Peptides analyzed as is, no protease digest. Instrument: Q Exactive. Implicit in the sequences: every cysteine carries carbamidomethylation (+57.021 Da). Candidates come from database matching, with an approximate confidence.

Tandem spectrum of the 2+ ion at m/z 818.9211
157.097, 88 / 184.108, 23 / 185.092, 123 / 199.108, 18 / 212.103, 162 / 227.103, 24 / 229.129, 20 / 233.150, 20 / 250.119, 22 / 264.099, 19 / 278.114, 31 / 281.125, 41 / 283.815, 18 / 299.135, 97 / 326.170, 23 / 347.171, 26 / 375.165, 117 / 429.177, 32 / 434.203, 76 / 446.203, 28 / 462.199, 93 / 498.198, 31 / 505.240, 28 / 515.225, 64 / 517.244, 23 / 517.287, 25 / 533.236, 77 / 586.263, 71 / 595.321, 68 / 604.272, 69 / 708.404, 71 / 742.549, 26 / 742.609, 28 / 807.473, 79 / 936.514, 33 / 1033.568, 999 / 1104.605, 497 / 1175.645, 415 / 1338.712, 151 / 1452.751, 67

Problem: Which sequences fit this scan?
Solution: {"SPNYAAPEVISGRLY": 0.99}

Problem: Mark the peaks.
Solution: 595.321 (y5) | 708.404 (y6 +I) | 807.473 (y7 +V) | 936.514 (y8 +E) | 1033.568 (y9 +P) | 517.287 (y9(2+)) | 1104.605 (y10 +A) | 1175.645 (y11 +A) | 1338.712 (y12 +Y) | 1452.751 (y13 +N) | 185.092 (b2 +SP) | 299.135 (b3 +N) | 462.199 (b4 +Y) | 533.236 (b5 +A) | 604.272 (b6 +A) | 281.125 (b3-18) | 515.225 (b5-18) | 586.263 (b6-18) | 157.097 (a2) | 434.203 (a4) | 505.240 (a5) | 184.108 (PN-28 internal) | 199.108 (PE-28 internal) | 212.103 (PN internal) | 227.103 (PE internal) | 250.119 (NY-28 internal) | 278.114 (NY internal) | 326.170 (PEV internal) | 375.165 (PNY internal) | 446.203 (PNYA internal) | 517.244 (PNYAA internal)